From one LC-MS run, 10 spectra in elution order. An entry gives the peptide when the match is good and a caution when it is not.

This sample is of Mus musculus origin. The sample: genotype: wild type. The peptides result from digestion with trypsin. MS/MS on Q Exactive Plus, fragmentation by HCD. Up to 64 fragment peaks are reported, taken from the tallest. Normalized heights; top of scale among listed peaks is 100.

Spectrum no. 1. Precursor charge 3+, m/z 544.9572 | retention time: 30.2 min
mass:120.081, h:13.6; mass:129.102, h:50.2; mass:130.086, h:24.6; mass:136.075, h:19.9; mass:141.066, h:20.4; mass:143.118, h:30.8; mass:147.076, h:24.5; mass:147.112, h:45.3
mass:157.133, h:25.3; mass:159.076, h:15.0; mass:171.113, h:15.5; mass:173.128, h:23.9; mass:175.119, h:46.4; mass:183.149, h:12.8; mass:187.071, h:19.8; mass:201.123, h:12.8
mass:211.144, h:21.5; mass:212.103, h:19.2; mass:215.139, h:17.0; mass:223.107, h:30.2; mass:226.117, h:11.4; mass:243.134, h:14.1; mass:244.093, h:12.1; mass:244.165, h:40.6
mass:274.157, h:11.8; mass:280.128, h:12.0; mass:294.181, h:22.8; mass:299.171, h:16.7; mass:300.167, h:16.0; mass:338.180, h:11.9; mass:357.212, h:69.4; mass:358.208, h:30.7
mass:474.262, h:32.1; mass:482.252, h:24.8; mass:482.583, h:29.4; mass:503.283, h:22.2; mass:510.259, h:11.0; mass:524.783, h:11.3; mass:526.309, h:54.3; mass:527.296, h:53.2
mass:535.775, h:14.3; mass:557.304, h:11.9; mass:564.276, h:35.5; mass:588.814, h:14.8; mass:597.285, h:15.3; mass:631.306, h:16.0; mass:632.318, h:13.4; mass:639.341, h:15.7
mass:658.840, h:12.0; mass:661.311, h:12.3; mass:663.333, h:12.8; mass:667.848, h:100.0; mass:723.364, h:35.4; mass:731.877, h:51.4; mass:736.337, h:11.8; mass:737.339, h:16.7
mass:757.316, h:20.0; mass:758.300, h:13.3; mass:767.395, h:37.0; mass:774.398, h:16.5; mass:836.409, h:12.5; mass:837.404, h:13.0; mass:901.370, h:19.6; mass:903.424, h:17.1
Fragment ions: [(175.119, "y1+"), (557.304, "y5+"), (474.262, "y8++"), (524.783, "y9++"), (588.814, "y10++"), (639.341, "y11++"), (667.848, "y12++"), (731.877, "y13++"), (767.395, "y14++"), (171.113, "b2+"), (299.171, "b3+"), (658.840, "y12-H2O++"), (723.364, "y13-NH3++"), (338.180, "b4-H2O+"), (903.424, "b9-NH3+"), (143.118, "a2+")]
Top candidate: VAQGTQTPHRPSTPR
Confidence: confident, 99%
Share of listed intensity explained: 30%

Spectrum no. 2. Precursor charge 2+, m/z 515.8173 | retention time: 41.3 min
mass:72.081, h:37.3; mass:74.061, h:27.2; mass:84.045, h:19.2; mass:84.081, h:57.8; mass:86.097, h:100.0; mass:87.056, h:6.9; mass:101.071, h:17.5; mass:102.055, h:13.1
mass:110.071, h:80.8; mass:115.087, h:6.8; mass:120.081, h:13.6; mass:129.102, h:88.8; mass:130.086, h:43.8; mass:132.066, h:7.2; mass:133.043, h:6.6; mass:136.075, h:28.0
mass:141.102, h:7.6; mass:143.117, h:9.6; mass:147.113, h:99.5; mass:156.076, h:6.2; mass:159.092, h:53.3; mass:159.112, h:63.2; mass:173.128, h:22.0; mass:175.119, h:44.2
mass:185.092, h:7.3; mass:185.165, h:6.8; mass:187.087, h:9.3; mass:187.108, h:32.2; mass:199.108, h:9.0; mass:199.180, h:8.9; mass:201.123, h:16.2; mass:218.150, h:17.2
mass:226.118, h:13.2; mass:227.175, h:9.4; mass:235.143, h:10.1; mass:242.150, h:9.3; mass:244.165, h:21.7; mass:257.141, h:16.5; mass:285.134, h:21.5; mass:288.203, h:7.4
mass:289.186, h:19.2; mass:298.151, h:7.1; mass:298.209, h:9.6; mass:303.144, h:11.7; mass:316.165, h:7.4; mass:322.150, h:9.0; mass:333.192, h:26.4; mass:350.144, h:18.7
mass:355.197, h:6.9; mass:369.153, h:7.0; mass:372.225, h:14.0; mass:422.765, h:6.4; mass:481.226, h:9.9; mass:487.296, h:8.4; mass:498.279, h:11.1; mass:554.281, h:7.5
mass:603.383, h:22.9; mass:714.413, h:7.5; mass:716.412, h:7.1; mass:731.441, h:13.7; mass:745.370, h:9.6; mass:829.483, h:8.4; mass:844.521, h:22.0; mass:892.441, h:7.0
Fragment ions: [(147.113, "y1+"), (603.383, "y5+"), (731.441, "y6+"), (844.521, "y7+"), (422.765, "y7++"), (187.108, "b2+"), (129.102, "y1-H2O+"), (130.086, "y1-NH3+"), (714.413, "y6-NH3+"), (159.112, "a2+"), (72.081, "immonium V"), (74.061, "immonium T"), (84.045, "immonium Q-NH3"), (84.081, "immonium K-NH3"), (86.097, "immonium L/I"), (101.071, "immonium Q")]
Top candidate: SVLQGK(cam)LTK
Confidence: leaning, 65%

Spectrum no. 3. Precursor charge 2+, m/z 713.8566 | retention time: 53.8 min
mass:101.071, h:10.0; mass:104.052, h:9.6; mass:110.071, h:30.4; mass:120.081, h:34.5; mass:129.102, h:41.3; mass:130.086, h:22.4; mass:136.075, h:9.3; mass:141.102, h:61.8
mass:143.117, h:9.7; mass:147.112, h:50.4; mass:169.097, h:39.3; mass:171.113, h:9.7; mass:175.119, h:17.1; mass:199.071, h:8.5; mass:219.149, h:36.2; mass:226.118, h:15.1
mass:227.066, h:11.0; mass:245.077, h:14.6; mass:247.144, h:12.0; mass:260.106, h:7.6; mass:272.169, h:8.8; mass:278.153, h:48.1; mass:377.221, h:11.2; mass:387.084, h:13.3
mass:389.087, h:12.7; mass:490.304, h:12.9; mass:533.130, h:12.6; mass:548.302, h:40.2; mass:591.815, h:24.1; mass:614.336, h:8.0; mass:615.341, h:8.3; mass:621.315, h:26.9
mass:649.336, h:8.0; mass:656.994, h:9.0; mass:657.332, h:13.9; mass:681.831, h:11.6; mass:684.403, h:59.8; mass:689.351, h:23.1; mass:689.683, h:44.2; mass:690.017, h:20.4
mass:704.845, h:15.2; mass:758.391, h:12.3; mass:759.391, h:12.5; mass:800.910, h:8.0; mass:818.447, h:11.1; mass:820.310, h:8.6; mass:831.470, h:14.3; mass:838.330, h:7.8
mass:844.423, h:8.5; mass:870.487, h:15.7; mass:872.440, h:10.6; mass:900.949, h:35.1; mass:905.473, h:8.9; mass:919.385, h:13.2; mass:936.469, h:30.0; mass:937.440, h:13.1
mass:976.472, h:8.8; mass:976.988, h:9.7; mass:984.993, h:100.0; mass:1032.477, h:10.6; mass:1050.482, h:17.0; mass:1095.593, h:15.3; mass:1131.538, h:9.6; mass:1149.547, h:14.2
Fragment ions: [(147.112, "y1+"), (278.153, "y2+"), (377.221, "y3+"), (490.304, "y4+"), (870.487, "y7+"), (1095.593, "y9+"), (548.302, "y9++"), (591.815, "y10++"), (649.336, "y11++"), (245.077, "b2+"), (838.330, "b7+"), (1050.482, "b9+"), (1149.547, "b10+"), (129.102, "y1-H2O+"), (130.086, "y1-NH3+"), (227.066, "b2-H2O+"), (820.310, "b7-H2O+"), (919.385, "b8-H2O+"), (1032.477, "b9-H2O+"), (1131.538, "b10-H2O+"), (704.845, "p-H2O++"), (101.071, "immonium Q"), (104.052, "immonium M"), (110.071, "immonium H")]
Top candidate: EDSPQSH(cam)VLVMK
Confidence: leaning, 75%

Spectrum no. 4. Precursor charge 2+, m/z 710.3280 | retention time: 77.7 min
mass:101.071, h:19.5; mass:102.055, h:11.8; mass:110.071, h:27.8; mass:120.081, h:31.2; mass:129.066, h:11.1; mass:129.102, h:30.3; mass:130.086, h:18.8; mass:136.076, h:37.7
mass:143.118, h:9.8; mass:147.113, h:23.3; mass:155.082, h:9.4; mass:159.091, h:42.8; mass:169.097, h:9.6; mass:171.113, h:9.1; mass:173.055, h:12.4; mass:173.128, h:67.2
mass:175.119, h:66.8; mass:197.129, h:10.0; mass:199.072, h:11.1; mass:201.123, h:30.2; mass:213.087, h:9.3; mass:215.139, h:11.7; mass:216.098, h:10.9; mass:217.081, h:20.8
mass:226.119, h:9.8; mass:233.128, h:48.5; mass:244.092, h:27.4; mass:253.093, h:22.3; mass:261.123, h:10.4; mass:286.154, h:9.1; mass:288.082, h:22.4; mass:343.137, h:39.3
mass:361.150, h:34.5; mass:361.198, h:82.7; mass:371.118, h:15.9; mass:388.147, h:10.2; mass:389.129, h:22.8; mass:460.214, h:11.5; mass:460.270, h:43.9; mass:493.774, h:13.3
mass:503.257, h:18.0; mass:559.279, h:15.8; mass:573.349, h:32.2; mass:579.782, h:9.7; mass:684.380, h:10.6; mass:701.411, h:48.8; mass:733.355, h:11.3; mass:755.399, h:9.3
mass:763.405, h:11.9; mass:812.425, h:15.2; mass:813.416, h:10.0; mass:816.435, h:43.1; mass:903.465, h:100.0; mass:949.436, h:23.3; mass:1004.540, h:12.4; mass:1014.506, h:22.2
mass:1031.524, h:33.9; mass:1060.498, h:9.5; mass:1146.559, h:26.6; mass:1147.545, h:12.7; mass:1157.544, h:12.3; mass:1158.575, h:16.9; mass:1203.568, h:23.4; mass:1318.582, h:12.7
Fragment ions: [(175.119, "y1+"), (361.198, "y2+"), (460.270, "y3+"), (573.349, "y4+"), (701.411, "y5+"), (816.435, "y6+"), (903.465, "y7+"), (1031.524, "y8+"), (1146.559, "y9+"), (1203.568, "y10+"), (217.081, "b2+"), (389.129, "b4+"), (684.380, "y5-NH3+"), (1014.506, "y8-NH3+"), (199.072, "b2-H2O+"), (371.118, "b4-H2O+"), (173.055, "N(deam)G internal"), (216.098, "QS internal"), (244.092, "DQ internal"), (286.154, "VW internal"), (288.082, "N(deam)GD internal"), (388.147, "GDQS internal"), (101.071, "immonium Q"), (159.091, "immonium W")]
Top candidate: TN(deam)GDQSDQLVWR
Confidence: confident, 99%
Share of listed intensity explained: 50%

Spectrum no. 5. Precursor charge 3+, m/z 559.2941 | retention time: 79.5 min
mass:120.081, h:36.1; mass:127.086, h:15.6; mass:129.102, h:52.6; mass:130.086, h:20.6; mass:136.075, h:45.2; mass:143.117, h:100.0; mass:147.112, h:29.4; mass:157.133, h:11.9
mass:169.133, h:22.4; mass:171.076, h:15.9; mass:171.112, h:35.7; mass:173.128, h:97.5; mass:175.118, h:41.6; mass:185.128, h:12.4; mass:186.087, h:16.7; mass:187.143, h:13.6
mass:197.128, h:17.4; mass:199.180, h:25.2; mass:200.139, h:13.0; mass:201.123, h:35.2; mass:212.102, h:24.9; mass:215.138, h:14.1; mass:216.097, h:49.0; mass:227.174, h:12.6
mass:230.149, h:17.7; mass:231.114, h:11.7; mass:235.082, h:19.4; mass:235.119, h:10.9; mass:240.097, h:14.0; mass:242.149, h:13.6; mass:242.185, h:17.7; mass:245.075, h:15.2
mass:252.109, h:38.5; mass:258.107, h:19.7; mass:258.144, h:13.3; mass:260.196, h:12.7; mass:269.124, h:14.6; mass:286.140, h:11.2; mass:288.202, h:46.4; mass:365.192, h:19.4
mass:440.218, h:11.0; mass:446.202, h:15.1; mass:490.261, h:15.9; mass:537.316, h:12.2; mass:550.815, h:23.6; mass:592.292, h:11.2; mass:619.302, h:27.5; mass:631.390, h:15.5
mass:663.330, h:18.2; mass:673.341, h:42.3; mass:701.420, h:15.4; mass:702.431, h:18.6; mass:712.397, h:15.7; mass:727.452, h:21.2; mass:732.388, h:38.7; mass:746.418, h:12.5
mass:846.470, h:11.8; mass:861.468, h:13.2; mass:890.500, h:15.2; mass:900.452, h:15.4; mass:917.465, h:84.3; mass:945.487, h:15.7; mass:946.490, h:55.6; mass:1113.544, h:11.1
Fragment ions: [(147.112, "y1+"), (592.292, "y6+"), (663.330, "y7+"), (200.139, "b2+"), (712.397, "b7+"), (900.452, "b9+"), (129.102, "y1-H2O+"), (130.086, "y1-NH3+")]
Top candidate: KAD(cam)IGVAMGIAGSDVSK
Confidence: doubtful, 20%
Next best: K(cam)ADIGVAMGIAGSDVSK, doubtful, 10%

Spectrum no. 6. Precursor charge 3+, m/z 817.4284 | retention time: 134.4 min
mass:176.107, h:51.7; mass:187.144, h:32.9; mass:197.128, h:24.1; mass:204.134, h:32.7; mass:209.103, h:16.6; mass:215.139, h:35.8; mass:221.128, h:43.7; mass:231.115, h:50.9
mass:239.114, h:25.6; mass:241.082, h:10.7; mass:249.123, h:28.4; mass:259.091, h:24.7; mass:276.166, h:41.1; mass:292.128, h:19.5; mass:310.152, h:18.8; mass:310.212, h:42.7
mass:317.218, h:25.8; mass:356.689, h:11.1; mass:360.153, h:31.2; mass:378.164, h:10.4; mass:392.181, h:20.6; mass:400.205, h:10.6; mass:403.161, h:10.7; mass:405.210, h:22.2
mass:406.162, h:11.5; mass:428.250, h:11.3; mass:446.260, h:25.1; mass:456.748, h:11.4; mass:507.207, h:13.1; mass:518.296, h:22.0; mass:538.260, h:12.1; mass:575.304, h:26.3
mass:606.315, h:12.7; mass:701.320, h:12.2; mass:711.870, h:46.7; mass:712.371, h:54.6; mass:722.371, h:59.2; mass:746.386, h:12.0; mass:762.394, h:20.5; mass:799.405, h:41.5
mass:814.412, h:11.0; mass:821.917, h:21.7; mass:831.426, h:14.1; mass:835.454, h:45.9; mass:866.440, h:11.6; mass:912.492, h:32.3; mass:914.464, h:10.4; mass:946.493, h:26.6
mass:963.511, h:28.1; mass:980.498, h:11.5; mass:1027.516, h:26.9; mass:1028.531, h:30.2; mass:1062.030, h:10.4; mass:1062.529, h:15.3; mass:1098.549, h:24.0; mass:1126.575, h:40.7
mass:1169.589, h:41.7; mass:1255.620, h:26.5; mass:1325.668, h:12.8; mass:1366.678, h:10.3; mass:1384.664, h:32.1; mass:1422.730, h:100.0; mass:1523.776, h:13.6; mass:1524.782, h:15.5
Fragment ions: [(276.166, "y2+"), (405.210, "y3+"), (518.296, "y4+"), (712.371, "y5+"), (356.689, "y5++"), (799.405, "y6+"), (400.205, "y6++"), (912.492, "y7+"), (456.748, "y7++"), (1027.516, "y8+"), (1098.549, "y9+"), (1169.589, "y10+"), (1325.668, "y12+"), (1422.730, "y13+"), (711.870, "y13++"), (1523.776, "y14+"), (762.394, "y14++"), (866.440, "y16++"), (980.498, "y18++"), (1062.030, "y19++"), (215.139, "b2+"), (606.315, "b5+"), (1028.531, "b9+"), (821.917, "y15-H2O++"), (914.464, "y17-NH3++"), (197.128, "b2-H2O+"), (310.212, "b3-H2O+"), (187.144, "a2+"), (209.103, "AH internal"), (239.114, "HT internal"), (310.152, "AHT internal"), (392.181, "LYD internal"), (538.260, "H(cam)IET internal"), (1062.529, "y19++ isotope"), (1524.782, "y14+ isotope")]
Top candidate: LTLYDIAHTPGVAADLSH(cam)IETR
Confidence: leaning, 75%

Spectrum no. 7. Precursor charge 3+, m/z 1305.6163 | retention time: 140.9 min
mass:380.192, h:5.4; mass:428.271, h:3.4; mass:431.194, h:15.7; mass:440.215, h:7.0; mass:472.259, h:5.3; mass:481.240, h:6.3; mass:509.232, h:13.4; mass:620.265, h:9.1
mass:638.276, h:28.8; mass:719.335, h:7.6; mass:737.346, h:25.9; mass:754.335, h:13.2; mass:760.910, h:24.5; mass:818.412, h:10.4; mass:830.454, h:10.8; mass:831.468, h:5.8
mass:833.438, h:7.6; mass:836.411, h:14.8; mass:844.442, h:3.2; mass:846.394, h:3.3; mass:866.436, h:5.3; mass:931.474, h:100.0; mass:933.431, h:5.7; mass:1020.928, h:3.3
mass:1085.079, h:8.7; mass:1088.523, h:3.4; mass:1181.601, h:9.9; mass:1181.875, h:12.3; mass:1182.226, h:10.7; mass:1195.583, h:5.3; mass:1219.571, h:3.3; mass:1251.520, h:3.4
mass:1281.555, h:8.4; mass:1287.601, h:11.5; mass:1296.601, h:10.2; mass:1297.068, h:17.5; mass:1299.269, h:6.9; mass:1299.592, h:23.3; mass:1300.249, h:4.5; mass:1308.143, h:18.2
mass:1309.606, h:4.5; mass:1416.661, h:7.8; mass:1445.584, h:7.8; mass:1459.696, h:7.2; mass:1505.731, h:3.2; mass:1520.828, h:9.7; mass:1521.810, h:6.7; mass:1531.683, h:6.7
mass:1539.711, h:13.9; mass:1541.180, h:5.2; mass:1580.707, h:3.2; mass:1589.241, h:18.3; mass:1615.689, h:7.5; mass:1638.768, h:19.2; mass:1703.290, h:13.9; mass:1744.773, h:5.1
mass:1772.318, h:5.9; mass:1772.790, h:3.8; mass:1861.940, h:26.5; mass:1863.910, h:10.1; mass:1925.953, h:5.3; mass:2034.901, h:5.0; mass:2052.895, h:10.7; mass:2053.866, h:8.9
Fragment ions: [(428.271, "y3+"), (844.442, "y6+"), (472.259, "y7++"), (1520.828, "y12+"), (760.910, "y12++"), (818.412, "y13++"), (1861.940, "y15+"), (931.474, "y15++"), (1088.523, "y18++"), (1308.143, "y22++"), (1459.696, "y25++"), (1539.711, "y26++"), (1589.241, "y27++"), (1638.768, "y28++"), (1703.290, "y29++"), (509.232, "b4+"), (638.276, "b5+"), (737.346, "b6+"), (836.411, "b7+"), (2052.895, "b18+"), (1580.707, "y27-NH3++"), (620.265, "b5-H2O+"), (719.335, "b6-H2O+"), (1281.555, "b11-H2O+"), (754.335, "b13-H2O++"), (2034.901, "b18-H2O+"), (481.240, "a4+"), (1299.269, "p-H2O+++"), (1299.592, "p-NH3+++"), (380.192, "EIH internal"), (440.215, "PENV internal")]
Top candidate: EEIHEVVC(cam)SSEPENVQADPEN(deam)YTSLLVTWERPR at M+1
Confidence: fairly confident, 90%
Share of listed intensity explained: 66%

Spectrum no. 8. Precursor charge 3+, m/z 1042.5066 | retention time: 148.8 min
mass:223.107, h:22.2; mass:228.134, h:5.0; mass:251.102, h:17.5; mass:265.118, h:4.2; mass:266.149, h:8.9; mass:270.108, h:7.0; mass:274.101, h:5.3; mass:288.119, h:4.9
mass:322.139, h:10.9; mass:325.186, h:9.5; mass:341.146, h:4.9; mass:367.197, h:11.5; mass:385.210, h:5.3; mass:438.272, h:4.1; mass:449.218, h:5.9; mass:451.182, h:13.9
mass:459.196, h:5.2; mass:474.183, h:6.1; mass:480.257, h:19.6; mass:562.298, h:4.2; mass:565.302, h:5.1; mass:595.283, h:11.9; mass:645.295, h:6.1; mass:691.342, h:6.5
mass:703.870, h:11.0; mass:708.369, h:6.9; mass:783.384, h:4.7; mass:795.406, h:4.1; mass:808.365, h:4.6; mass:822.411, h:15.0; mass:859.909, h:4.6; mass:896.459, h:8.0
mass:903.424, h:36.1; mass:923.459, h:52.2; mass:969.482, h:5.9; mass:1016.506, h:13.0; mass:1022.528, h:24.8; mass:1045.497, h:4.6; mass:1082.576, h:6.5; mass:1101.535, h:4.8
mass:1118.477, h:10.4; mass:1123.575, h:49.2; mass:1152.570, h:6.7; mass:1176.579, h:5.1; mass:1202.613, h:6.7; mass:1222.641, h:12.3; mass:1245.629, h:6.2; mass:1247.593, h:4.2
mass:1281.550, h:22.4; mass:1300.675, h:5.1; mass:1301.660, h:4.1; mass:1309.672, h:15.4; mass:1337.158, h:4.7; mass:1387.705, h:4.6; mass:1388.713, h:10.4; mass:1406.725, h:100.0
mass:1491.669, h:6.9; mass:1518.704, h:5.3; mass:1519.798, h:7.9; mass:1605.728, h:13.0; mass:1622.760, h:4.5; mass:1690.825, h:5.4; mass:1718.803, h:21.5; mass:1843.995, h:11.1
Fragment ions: [(480.257, "y4+"), (595.283, "y5+"), (708.369, "y6+"), (822.411, "y7+"), (923.459, "y8+"), (1022.528, "y9+"), (1123.575, "y10+"), (562.298, "y10++"), (1222.641, "y11+"), (1309.672, "y12+"), (1406.725, "y13+"), (703.870, "y13++"), (1519.798, "y14+"), (1843.995, "y17+"), (288.119, "b3+"), (474.183, "b5+"), (1118.477, "b11+"), (1281.550, "b12+"), (1491.669, "b14+"), (1605.728, "b15+"), (1718.803, "b16+"), (859.909, "b16++"), (1101.535, "b21++"), (691.342, "y6-NH3+"), (1388.713, "y13-H2O+"), (270.108, "b3-H2O+"), (341.146, "b4-H2O+"), (223.107, "YS-CO internal"), (228.134, "LN internal"), (251.102, "YS internal"), (274.101, "SAD internal"), (325.186, "PLN internal"), (385.210, "PSVT internal"), (438.272, "PLNL internal"), (459.196, "TGHY internal")]
Top candidate: AESADYSVTGHYPLNLPSVTVTNLDTFGR at M+1
Confidence: fairly confident, 90%
Share of listed intensity explained: 71%

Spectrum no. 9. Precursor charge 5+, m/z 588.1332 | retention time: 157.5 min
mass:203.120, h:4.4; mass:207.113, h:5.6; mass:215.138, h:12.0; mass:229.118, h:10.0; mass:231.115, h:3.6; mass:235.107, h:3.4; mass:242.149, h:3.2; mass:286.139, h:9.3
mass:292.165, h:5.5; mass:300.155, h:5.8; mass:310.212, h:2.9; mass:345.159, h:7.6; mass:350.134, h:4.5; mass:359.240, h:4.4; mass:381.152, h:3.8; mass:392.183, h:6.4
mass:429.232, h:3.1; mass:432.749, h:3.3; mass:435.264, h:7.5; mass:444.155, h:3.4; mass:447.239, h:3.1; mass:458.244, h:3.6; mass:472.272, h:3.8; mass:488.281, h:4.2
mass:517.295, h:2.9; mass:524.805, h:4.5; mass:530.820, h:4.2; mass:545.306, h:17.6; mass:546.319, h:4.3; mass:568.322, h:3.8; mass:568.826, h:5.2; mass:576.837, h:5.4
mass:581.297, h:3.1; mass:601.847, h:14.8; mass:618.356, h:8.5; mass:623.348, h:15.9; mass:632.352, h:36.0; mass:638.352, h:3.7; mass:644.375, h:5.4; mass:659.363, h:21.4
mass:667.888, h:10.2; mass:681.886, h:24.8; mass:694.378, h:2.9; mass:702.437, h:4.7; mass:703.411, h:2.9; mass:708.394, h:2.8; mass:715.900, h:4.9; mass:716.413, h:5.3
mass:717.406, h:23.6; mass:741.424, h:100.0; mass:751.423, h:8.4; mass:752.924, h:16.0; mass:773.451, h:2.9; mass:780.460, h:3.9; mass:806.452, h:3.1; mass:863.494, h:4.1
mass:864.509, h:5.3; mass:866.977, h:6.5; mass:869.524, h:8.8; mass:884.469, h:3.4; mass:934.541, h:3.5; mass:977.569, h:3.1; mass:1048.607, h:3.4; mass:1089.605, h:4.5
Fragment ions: [(359.240, "y3+"), (488.281, "y4+"), (644.375, "y6+"), (741.424, "y7+"), (869.524, "y8+"), (435.264, "y8++"), (1089.605, "y10+"), (545.306, "y10++"), (601.847, "y11++"), (659.363, "y12++"), (715.900, "y13++"), (751.423, "y14++"), (231.115, "b2+"), (345.159, "b3+"), (458.244, "b4+"), (432.749, "b7++"), (977.569, "b8+"), (1048.607, "b9+"), (524.805, "b9++"), (568.322, "b10++"), (632.352, "b11++"), (681.886, "b12++"), (717.406, "b13++"), (752.924, "b14++"), (866.977, "b16++"), (623.348, "b11-H2O++"), (203.120, "a2+"), (229.118, "LD internal"), (242.149, "VAA internal"), (286.139, "DLG internal"), (292.165, "YK internal"), (300.155, "ALD internal"), (568.826, "b10++ isotope")]
Top candidate: VMNILHRIASQVAALDLGYKPGVEAIR at M+2
Confidence: confident, 99%
Share of listed intensity explained: 74%

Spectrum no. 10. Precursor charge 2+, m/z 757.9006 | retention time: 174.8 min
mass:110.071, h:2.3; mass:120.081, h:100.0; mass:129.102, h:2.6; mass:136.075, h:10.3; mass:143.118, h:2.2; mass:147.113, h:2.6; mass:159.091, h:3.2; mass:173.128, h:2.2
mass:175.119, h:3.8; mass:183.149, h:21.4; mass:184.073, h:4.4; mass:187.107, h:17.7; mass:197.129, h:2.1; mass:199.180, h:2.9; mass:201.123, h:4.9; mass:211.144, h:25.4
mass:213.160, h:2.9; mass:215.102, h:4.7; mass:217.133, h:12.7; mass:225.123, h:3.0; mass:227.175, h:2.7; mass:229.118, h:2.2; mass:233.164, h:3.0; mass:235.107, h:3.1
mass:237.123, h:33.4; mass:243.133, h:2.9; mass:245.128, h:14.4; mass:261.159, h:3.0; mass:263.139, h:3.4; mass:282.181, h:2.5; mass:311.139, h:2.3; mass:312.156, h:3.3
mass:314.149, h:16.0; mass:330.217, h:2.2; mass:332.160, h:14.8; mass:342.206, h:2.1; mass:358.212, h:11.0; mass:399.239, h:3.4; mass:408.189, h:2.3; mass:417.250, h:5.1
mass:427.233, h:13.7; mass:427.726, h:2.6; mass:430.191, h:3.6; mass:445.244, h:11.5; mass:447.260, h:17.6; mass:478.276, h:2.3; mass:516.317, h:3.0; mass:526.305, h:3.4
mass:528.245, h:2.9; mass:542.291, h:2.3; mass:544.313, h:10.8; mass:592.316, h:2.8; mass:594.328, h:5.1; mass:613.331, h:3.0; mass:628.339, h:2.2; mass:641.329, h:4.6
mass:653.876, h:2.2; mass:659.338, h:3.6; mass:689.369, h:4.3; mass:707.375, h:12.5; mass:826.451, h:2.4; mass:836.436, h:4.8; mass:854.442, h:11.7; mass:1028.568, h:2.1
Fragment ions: [(237.123, "y2+"), (447.260, "y4+"), (594.328, "y5+"), (215.102, "b2+"), (312.156, "b3+"), (659.338, "b6+"), (528.245, "b5-H2O+"), (641.329, "b6-H2O+"), (187.107, "a2+"), (173.128, "SI-CO internal"), (183.149, "PL-CO internal"), (197.129, "VP internal"), (201.123, "SI internal"), (211.144, "PL internal"), (213.160, "IV internal"), (217.133, "PF-CO internal"), (233.164, "LF-CO internal"), (235.107, "FS internal"), (245.128, "PF internal"), (261.159, "LF internal"), (263.139, "VY internal"), (311.139, "YF internal"), (314.149, "PFS-H2O internal"), (332.160, "PFS internal"), (358.212, "FPL internal"), (408.189, "YFP internal"), (445.244, "PFSI internal"), (544.313, "PFSIV internal"), (707.375, "PFSIVY internal"), (120.081, "immonium F"), (136.075, "immonium Y")]
Top candidate: DVPFSIVYFPLFA
Confidence: confident, 99%
Share of listed intensity explained: 77%